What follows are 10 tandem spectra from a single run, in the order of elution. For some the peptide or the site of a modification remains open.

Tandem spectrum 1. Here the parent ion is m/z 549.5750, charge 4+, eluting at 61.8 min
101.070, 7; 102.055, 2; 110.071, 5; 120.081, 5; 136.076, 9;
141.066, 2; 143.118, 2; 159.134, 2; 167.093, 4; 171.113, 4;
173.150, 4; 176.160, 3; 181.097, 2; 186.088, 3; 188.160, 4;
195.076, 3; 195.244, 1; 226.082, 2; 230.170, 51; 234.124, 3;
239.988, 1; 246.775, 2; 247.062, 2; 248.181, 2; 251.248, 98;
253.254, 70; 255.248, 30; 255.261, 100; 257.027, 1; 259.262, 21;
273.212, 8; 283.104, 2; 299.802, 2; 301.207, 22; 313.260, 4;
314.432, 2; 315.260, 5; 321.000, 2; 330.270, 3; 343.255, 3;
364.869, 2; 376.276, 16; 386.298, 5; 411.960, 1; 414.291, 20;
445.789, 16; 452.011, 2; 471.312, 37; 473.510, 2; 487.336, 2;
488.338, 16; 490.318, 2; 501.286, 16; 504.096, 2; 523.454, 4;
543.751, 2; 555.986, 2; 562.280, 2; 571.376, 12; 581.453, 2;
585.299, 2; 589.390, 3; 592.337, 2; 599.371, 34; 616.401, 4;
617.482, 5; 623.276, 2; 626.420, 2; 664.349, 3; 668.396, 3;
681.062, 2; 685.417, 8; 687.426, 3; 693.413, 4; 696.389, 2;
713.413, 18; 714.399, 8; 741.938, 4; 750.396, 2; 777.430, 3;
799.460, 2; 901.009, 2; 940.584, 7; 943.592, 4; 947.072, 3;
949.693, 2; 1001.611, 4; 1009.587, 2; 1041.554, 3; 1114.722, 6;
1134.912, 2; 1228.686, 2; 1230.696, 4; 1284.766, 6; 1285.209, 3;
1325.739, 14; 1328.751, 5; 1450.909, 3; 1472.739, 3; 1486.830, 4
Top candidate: [TMT6plex]-ALGQNPTEH[Carbamidomethyl]EVK[TMT6plex]K[TMT6plex]
Confidence: 60%
Competing matches: [TMT6plex]-ALGQNPTE[Carbamidomethyl]HEVK[TMT6plex]K[TMT6plex] (10%); [TMT6plex]-ALGQNPTEHE[Carbamidomethyl]VK[TMT6plex]K[TMT6plex] (5%)
The fragments leave the site open.
Fragment assignments for the leading candidate: 376.276 [y1+]; 1284.766 [y6+]; 693.413 [y7++]; 741.938 [y8++]; 301.207 [b1+]; 414.291 [b2+]; 471.312 [b3+]; 599.371 [b4+]; 713.413 [b5+]; 696.389 [b5-NH3+]; 273.212 [a1+]; 386.298 [a2+]; 571.376 [a4+]; 685.417 [a5+]; 101.070 [immonium Q]; 102.055 [immonium E]; 110.071 [immonium H]; 230.170 [tag ion]

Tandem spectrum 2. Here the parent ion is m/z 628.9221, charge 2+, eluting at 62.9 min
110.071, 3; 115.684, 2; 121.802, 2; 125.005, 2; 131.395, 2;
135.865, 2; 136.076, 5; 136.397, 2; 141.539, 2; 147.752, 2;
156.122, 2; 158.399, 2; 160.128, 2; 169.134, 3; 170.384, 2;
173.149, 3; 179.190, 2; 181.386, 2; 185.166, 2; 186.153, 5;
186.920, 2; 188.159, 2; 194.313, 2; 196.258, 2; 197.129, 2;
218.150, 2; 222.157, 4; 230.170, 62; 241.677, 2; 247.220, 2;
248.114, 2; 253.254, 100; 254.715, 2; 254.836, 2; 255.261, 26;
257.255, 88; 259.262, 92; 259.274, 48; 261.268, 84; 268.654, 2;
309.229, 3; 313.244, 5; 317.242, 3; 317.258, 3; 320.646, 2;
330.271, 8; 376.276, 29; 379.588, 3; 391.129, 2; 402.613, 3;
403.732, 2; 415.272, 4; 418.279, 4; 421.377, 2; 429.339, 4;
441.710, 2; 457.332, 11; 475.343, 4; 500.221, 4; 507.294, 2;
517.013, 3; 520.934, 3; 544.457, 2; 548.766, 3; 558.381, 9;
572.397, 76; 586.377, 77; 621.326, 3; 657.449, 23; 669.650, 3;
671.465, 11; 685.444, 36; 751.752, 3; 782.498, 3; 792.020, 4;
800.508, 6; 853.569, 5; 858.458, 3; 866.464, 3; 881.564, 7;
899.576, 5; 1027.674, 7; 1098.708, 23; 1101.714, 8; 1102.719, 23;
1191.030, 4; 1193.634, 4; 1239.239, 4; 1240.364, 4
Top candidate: K[TMT6plex]VEVPVK[TMT6plex]
Confidence: 85%
Competing matches: none close
Elemental formula: C53[13C]8H107N11[15N]2O14; Explained intensity: 36%; Protein's organism: Mytilus galloprovincialis
Fragment assignments: 376.276 [y1+]; 475.343 [y2+]; 572.397 [y3+]; 671.465 [y4+]; 800.508 [y5+]; 899.576 [y6+]; 457.332 [b2+]; 586.377 [b3+]; 685.444 [b4+]; 782.498 [b5+]; 881.564 [b6+]; 330.271 [a1+]; 429.339 [a2+]; 558.381 [a3+]; 657.449 [a4+]; 853.569 [a6+]; 230.170 [tag ion]

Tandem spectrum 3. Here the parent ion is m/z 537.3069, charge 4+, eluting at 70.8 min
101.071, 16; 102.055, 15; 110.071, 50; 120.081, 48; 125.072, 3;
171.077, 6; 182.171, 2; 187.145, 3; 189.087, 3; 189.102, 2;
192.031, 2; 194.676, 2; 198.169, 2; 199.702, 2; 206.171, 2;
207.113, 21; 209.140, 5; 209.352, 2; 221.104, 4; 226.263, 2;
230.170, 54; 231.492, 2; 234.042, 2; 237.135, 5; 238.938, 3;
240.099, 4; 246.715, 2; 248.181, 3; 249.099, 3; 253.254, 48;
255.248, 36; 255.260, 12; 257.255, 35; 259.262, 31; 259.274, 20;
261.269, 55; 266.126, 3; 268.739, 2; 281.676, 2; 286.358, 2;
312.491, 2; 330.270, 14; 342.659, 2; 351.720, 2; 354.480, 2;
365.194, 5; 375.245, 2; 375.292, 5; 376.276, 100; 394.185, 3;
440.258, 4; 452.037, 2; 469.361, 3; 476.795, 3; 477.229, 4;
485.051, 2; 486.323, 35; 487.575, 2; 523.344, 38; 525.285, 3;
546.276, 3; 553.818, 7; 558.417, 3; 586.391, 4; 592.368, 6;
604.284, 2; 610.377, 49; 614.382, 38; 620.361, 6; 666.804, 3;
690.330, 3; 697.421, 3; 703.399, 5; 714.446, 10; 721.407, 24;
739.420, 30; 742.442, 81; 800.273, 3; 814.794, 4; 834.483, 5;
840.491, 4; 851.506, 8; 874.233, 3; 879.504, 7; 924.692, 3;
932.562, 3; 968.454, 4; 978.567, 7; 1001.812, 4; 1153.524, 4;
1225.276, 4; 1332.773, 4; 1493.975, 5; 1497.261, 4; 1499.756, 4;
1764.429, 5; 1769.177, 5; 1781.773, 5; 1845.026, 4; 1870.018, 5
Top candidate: K[TMT6plex]QQQHVQSTLESFK[TMT6plex]
Confidence: 99%
Competing matches: none close
Elemental formula: C89[13C]8H158N24[15N]2O28; Explained intensity: 60%; Protein's organism: Mytilus galloprovincialis
Fragment assignments: 376.276 [y1+]; 523.344 [y2+]; 610.377 [y3+]; 739.420 [y4+]; 486.323 [b2+]; 614.382 [b3+]; 742.442 [b4+]; 879.504 [b5+]; 440.258 [b5++]; 978.567 [b6+]; 553.818 [b7++]; 592.368 [y3-H2O+]; 721.407 [y4-H2O+]; 330.270 [a1+]; 586.391 [a3+]; 714.446 [a4+]; 851.506 [a5+]; 171.077 [ST-H2O internal]; 189.087 [ST internal]; 209.140 [HV-CO internal]; 237.135 [HV internal]; 266.126 [QH internal]; 365.194 [QHV internal]; 394.185 [QQH internal]; 101.071 [immonium Q]; 102.055 [immonium E]; 110.071 [immonium H]; 120.081 [immonium F]; 230.170 [tag ion]

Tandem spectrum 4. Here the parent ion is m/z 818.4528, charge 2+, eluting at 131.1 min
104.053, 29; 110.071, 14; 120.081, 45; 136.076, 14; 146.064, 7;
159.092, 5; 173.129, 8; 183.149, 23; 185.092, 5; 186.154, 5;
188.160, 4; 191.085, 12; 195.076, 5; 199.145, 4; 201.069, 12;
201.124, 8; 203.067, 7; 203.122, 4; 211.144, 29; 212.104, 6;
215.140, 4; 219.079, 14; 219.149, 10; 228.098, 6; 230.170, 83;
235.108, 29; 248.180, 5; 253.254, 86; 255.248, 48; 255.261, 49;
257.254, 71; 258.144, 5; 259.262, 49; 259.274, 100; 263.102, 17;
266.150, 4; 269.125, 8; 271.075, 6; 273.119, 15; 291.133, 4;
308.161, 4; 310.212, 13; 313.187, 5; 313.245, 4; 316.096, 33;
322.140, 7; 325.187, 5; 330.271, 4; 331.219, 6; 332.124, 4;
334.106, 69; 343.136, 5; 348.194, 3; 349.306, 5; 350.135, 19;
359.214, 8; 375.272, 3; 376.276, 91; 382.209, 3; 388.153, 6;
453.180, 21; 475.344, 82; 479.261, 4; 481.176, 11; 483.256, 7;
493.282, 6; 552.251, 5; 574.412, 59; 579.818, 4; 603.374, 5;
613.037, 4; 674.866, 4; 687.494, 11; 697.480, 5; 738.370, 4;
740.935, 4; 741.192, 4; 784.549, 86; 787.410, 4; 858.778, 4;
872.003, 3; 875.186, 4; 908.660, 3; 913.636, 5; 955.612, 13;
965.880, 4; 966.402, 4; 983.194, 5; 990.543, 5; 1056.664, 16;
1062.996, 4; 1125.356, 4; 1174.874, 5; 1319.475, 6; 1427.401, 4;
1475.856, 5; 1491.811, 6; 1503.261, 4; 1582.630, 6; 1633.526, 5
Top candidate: MSDFVTGNPLVVK[TMT6plex]
Confidence: 99%
Competing matches: none close
Elemental formula: C71[13C]4H123N16[15N]O21S; Explained intensity: 48%; Protein's organism: Mytilus galloprovincialis
Fragment assignments: 376.276 [y1+]; 475.344 [y2+]; 574.412 [y3+]; 687.494 [y4+]; 784.549 [y5+]; 955.612 [y7+]; 1056.664 [y8+]; 219.079 [b2+]; 334.106 [b3+]; 481.176 [b4+]; 201.069 [b2-H2O+]; 316.096 [b3-H2O+]; 191.085 [a2+]; 453.180 [a4+]; 258.144 [VTG internal]; 269.125 [GNP internal]; 273.119 [TGN internal]; 310.212 [PLV internal]; 325.187 [NPL internal]; 332.124 [SDF-H2O internal]; 348.194 [FVT internal]; 350.135 [SDF internal]; 382.209 [GNPL internal]; 104.053 [immonium M]; 120.081 [immonium F]; 230.170 [tag ion]

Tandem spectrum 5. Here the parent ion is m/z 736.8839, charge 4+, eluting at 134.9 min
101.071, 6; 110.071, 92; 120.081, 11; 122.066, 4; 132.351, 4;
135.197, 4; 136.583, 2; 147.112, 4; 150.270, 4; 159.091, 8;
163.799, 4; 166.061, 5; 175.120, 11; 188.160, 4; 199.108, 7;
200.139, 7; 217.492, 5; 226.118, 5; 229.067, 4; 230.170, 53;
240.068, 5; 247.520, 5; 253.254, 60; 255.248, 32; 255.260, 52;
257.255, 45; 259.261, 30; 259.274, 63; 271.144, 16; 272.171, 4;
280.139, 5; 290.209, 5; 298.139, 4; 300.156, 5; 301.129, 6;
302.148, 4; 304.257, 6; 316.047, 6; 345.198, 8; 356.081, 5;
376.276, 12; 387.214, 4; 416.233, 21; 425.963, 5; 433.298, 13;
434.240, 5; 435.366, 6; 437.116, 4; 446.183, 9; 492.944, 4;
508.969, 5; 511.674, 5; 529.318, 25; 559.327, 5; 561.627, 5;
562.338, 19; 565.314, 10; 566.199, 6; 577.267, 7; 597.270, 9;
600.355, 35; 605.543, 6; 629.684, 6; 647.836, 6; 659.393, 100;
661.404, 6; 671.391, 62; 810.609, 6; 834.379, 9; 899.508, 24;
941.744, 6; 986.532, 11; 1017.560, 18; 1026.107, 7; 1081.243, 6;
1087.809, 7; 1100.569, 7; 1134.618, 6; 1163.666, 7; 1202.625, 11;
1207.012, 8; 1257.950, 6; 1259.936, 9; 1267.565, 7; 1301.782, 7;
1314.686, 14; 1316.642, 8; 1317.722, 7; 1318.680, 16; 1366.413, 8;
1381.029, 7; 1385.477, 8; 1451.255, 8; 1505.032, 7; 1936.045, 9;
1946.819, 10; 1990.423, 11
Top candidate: [TMT6plex]-ADIAAIDSNTLHYYLQ[Deamidated]EHPEGK[TMT6plex]
Confidence: 50%
Competing matches: [TMT6plex]-ADIAAIDSN[Deamidated]TLHYYLQEHPEGK[TMT6plex] (35%)
Protein's organism: Mytilus galloprovincialis
Fragment assignments for the leading candidate: 376.276 [y1+]; 433.298 [y2+]; 562.338 [y3+]; 659.393 [y4+]; 416.233 [b2+]; 529.318 [b3+]; 600.355 [b4+]; 671.391 [b5+]; 899.508 [b7+]; 986.532 [b8+]; 1100.569 [b9+]; 300.156 [DIA internal]; 110.071 [immonium H]; 230.170 [tag ion]

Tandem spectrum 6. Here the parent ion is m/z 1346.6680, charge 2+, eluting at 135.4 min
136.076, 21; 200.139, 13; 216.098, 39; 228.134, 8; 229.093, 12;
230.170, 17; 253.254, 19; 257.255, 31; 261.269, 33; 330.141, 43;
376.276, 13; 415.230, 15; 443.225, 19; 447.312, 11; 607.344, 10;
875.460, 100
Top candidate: TNNLYVVSFYTSNSVQPGNC[Carbamidomethyl]AK[TMT6plex]
Confidence: 90%
Competing matches: none close
Elemental formula: C115[13C]4H183N30[15N]O38S; Explained intensity: 80%; Protein's organism: Mytilus galloprovincialis
Fragment assignments: 376.276 [y1+]; 447.312 [y2+]; 607.344 [y3+]; 875.460 [y6+]; 216.098 [b2+]; 330.141 [b3+]; 443.225 [b4+]; 415.230 [a4+]; 200.139 [NL-CO internal]; 228.134 [NL internal]; 229.093 [NN internal]; 136.076 [immonium Y]; 230.170 [tag ion]

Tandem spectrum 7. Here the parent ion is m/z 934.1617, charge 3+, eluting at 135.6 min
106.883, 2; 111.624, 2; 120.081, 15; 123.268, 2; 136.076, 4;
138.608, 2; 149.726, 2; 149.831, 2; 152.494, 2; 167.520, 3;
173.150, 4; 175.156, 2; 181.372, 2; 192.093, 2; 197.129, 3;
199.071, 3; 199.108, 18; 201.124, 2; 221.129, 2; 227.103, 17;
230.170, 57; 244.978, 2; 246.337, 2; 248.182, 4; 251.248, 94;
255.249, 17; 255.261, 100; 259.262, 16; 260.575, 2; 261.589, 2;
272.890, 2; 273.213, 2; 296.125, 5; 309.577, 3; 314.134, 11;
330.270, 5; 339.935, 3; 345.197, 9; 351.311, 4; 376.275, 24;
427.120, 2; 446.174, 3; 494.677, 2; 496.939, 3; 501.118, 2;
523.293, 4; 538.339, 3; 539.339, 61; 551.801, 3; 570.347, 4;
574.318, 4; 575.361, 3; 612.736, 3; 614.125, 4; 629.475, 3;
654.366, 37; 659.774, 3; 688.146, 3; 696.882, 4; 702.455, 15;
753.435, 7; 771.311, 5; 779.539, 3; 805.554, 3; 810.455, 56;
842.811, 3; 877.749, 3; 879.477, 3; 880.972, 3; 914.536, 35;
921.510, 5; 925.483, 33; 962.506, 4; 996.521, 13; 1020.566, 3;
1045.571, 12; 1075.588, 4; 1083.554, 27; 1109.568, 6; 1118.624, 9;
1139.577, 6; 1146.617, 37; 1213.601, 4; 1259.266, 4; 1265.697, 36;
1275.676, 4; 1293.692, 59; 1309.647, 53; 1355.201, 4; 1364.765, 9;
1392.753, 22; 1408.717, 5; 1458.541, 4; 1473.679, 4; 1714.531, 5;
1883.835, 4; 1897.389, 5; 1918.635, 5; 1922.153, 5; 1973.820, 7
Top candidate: [TMT6plex]-DK[TMT6plex]PDMTFVVPESAN[Deamidated]GVDYK[TMT6plex]
Confidence: 99%
Competing matches: none close
Elemental formula: C117[13C]12H201N24[15N]3O39S; Explained intensity: 62%; Protein's organism: Mytilus galloprovincialis
Fragment assignments: 376.275 [y1+]; 539.339 [y2+]; 654.366 [y3+]; 753.435 [y4+]; 810.455 [y5+]; 925.483 [y6+]; 996.521 [y7+]; 1083.554 [y8+]; 1309.647 [y10+]; 1408.717 [y11+]; 345.197 [b1+]; 702.455 [b2+]; 914.536 [b4+]; 1045.571 [b5+]; 523.293 [b5++]; 1146.617 [b6+]; 1293.692 [b7+]; 1392.753 [b8+]; 696.882 [b8++]; 1275.676 [b7-H2O+]; 1118.624 [a6+]; 1265.697 [a7+]; 1364.765 [a8+]; 197.129 [VP internal]; 199.108 [PE-CO internal]; 227.103 [PE internal]; 296.125 [PES-H2O internal]; 314.134 [PES internal]; 570.347 [K[TMT6plex]PD internal]; 120.081 [immonium F]; 136.076 [immonium Y]; 230.170 [tag ion]

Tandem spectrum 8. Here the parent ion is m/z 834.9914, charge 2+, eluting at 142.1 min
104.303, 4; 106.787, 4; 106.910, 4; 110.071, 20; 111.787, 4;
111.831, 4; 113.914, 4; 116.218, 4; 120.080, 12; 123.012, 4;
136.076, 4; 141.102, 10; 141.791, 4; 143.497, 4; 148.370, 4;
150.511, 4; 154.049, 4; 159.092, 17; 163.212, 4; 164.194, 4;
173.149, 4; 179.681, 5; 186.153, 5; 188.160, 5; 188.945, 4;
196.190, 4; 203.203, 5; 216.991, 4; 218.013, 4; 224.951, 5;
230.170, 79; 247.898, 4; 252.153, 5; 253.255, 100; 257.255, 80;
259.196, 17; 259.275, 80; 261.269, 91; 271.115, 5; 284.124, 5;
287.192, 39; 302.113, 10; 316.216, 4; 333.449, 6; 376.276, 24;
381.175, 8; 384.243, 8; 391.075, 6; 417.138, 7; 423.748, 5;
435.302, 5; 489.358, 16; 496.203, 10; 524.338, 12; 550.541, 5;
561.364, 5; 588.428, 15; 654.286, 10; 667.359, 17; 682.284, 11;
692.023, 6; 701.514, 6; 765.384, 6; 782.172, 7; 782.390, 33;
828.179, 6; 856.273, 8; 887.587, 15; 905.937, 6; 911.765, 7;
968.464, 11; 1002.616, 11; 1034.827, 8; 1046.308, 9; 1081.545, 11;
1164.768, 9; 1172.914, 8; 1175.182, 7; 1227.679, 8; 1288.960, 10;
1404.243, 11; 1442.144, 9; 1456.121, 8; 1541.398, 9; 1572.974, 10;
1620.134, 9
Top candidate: [TMT6plex]-GPPAN[Deamidated]DWIVIK[TMT6plex]
Confidence: 95%
Competing matches: none close
Elemental formula: C73[13C]8H127N15[15N]2O20; Explained intensity: 33%
Fragment assignments: 376.276 [y1+]; 489.358 [y2+]; 588.428 [y3+]; 701.514 [y4+]; 887.587 [y5+]; 1002.616 [y6+]; 287.192 [b1+]; 384.243 [b2+]; 667.359 [b5+]; 782.390 [b6+]; 968.464 [b7+]; 1081.545 [b8+]; 259.196 [a1+]; 284.124 [PAN[Deamidated] internal]; 381.175 [PPAN[Deamidated] internal]; 417.138 [N[Deamidated]DW internal]; 496.203 [PPAN[Deamidated]D internal]; 682.284 [PPAN[Deamidated]DW internal]; 159.092 [immonium W]; 230.170 [tag ion]

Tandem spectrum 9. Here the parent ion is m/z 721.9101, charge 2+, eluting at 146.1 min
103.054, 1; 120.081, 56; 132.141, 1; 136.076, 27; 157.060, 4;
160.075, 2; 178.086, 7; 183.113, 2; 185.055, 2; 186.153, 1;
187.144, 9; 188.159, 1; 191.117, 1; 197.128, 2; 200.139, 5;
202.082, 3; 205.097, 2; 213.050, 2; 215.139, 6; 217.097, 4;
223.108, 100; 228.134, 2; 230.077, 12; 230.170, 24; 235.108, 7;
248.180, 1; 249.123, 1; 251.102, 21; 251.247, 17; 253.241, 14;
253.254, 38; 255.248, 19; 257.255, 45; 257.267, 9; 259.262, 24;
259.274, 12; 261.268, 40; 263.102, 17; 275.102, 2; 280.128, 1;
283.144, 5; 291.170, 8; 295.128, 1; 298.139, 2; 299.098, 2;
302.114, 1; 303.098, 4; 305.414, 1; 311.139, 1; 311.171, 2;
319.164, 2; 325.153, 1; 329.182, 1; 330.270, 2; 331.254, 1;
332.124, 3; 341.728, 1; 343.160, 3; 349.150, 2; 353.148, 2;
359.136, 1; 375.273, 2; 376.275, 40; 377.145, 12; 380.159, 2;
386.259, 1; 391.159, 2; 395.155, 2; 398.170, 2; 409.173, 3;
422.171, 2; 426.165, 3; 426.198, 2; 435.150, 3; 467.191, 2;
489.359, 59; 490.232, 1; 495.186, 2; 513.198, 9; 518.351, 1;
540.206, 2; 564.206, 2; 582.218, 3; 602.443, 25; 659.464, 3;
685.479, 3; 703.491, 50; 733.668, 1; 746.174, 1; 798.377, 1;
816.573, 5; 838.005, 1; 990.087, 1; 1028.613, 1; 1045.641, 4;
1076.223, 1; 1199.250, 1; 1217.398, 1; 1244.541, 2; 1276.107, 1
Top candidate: SYFDNITILK[TMT6plex]
Confidence: 99%
Competing matches: none close
Elemental formula: C65[13C]4H108N13[15N]O19; Explained intensity: 61%; Protein's organism: Mytilus galloprovincialis
Fragment assignments: 376.275 [y1+]; 489.359 [y2+]; 602.443 [y3+]; 703.491 [y4+]; 816.573 [y5+]; 1045.641 [y7+]; 251.102 [b2+]; 398.170 [b3+]; 513.198 [b4+]; 685.479 [y4-H2O+]; 1028.613 [y7-NH3+]; 380.159 [b3-H2O+]; 495.186 [b4-H2O+]; 223.108 [a2+]; 187.144 [IT-CO internal]; 197.128 [IT-H2O internal]; 200.139 [NI-CO internal]; 202.082 [DN-CO internal]; 215.139 [IT internal]; 228.134 [NI internal]; 230.077 [DN internal]; 235.108 [FD-CO internal]; 263.102 [FD internal]; 283.144 [YF-CO internal]; 311.139 [YF internal]; 311.171 [NIT-H2O internal]; 329.182 [NIT internal]; 343.160 [DNI internal]; 377.145 [FDN internal]; 426.165 [YFD internal]; 490.232 [FDNI internal]; 540.206 [YFDN internal]; 120.081 [immonium F]; 136.076 [immonium Y]; 230.170 [tag ion]

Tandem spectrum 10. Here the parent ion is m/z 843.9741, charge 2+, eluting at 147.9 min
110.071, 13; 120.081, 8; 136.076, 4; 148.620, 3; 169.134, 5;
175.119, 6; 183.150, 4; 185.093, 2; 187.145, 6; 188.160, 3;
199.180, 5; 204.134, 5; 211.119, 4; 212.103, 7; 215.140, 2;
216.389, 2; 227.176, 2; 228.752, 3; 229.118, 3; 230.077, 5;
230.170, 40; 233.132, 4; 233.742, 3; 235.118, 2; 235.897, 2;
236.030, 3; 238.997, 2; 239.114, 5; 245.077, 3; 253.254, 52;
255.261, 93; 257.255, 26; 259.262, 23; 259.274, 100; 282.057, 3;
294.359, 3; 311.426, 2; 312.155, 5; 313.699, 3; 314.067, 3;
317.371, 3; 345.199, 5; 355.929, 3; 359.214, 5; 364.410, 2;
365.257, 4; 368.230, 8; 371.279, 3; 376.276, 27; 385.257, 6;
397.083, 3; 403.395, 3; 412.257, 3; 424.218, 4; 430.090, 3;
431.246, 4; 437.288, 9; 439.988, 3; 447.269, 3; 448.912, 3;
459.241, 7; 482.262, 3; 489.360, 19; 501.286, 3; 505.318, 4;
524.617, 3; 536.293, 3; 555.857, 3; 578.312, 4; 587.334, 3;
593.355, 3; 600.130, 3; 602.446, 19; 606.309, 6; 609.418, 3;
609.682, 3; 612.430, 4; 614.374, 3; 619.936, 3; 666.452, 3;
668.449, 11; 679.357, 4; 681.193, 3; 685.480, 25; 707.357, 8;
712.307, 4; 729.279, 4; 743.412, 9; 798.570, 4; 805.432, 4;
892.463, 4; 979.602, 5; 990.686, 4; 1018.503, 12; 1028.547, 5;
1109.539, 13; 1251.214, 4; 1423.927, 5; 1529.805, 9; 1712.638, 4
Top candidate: [TMT6plex]-DNFTPVDVAIPLR selected as M+1
Confidence: 45%
Competing matches: none close
Fragment assignments: 175.119 [y1+]; 385.257 [y3+]; 668.449 [y6+]; 979.602 [y9+]; 345.199 [b1+]; 459.241 [b2+]; 606.309 [b3+]; 707.357 [b4+]; 1018.503 [b7+]; 368.230 [y3-NH3+]; 431.246 [a2+]; 578.312 [a3+]; 679.357 [a4+]; 120.081 [immonium F]; 230.170 [tag ion]

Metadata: Sampled organism(s): Mytilus galloprovincialis. Recorded for this sample: run type: fraction series; material: hemocytes; tmt mix: 5 control and 5 Vibrio splendidus infected pools; fraction: high pH fraction 5. Enzymatic digestion was performed using trypsin. Run on LTQ Orbitrap Elite.